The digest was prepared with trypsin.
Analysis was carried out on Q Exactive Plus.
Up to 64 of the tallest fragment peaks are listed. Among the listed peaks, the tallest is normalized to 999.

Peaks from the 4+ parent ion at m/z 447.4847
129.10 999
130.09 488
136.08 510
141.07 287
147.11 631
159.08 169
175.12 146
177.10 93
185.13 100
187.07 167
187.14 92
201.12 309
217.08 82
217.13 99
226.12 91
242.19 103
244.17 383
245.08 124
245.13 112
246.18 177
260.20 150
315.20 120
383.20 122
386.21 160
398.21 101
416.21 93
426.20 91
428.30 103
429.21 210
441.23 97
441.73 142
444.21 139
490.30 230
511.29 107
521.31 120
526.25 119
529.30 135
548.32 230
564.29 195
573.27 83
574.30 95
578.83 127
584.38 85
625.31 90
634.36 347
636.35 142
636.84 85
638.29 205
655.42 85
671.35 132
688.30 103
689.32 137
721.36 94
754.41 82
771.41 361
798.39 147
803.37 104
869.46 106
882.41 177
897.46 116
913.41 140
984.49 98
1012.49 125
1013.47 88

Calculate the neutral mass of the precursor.
It is 1785.910 Da, since (m/z − 1.00728) × 4 gives that value.

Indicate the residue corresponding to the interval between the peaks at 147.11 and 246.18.
Taking the difference yields 99.07, in agreement with valine (V), residue mass 99.07.

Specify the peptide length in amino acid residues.
The peptide is 16 residues long.

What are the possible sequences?
LKGETMDLQHGSPFVK (confidence 99%)

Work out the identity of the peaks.
129.10 is y1-H2O | 130.09 is y1-NH3 | 147.11 is y1 | 242.19 is b2 | 246.18 is y2 | 386.21 is y7 2+ | 416.21 is int KGET | 441.23 is y8-H2O 2+ | 441.73 is y8-NH3 2+ | 490.30 is y4 | 511.29 is b5-H2O | 529.30 is b5 | 564.29 is y10 2+ | 634.36 is y6 | 689.32 is b13-NH3 2+ | 771.41 is y7

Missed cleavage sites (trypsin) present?
1; cleavage was missed after K2.